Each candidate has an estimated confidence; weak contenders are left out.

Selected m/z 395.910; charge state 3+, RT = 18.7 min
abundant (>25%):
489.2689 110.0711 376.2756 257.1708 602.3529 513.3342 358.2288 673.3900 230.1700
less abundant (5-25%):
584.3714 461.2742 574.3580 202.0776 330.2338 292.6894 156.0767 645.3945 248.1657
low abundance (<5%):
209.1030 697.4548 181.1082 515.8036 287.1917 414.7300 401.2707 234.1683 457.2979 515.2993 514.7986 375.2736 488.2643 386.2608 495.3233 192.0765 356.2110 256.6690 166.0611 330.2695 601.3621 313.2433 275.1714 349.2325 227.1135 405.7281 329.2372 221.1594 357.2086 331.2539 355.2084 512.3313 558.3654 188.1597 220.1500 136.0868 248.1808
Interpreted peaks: 110.07: Imm-H | 181.11: int(AH-CO) | 209.10: int(AH) | 230.17: intact tag | 257.17: y2(2+) | 287.19: b1 | 292.69: y3(2+) | 330.23: a2 | 349.23: y4(2+) | 358.23: b2 | 376.28: y1 | 405.73: b6(2+) | 461.27: a3 | 489.27: b3 | 495.32: y2-H2O | 513.33: y2 | 574.36: a4 | 584.37: y3 | 602.35: b4 | 645.39: a5 | 673.39: b5 | 697.45: y4
Best hit: (tmt)-GAMLAHK(tmt)
Assignment confidence: 99%
Modifications: a TMT 6/10/11-plex tag on the N-terminus and a TMT 6/10/11-plex tag on K7 | Chemical formula: C47[13C]8H94N12[15N]2O12S | Theoretical neutral mass: 1184.7105 Da | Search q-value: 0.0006 | Observed mass: 1184.708 Da

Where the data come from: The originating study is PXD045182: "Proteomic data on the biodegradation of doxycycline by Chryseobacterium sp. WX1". Species of origin: Chryseobacterium sp. P567. Enzyme used for proteolysis: trypsin. Peptides were fragmented with HCD and the spectra were recorded on Orbitrap Exploris 480.